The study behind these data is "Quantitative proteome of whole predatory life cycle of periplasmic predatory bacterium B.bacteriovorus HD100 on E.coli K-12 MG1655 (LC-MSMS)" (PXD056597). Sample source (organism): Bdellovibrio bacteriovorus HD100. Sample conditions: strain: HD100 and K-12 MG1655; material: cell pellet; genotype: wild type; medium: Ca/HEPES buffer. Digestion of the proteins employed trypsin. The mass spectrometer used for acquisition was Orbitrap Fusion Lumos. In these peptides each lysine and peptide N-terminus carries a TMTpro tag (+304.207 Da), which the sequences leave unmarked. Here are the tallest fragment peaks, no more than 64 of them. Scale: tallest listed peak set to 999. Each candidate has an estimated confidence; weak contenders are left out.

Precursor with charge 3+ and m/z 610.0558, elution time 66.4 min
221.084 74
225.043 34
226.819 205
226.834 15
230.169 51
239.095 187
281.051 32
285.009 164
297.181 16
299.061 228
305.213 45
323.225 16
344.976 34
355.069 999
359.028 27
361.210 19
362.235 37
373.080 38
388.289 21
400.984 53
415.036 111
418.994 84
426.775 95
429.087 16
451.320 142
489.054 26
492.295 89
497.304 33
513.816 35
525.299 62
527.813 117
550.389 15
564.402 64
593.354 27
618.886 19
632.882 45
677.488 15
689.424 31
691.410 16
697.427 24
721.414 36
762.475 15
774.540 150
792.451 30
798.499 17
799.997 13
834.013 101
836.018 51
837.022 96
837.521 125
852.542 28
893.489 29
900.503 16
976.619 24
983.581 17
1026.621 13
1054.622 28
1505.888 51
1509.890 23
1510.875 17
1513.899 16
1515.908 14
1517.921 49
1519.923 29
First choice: KDMAPLLK (confident, 99%)
Elemental formula: C65[13C]21H149N13[15N]6O20S
Precursor mass error: -1.0 ppm
Explained intensity: 21%
Bond coverage: 6 of 7
Source protein: Heptosyltransferase (Bd2366, Q6MKM2)
Residues: 47-54
Taxon: Bdellovibrio bacteriovorus
Neutral mass: 1827.146 Da
Residues whose order the peaks leave open: K1-D2
Ion assignments:
- 305.21: intact tag
- 426.78: b2++
- 451.32: y1
- 492.30: b3++
- 527.81: b4++
- 564.40: y2
- 632.88: b6++
- 677.49: y3
- 689.42: b7++
- 774.54: y4
- 852.54: b2
- 976.62: y6
- 983.58: b3
- 1026.62: a4
- 1054.62: b4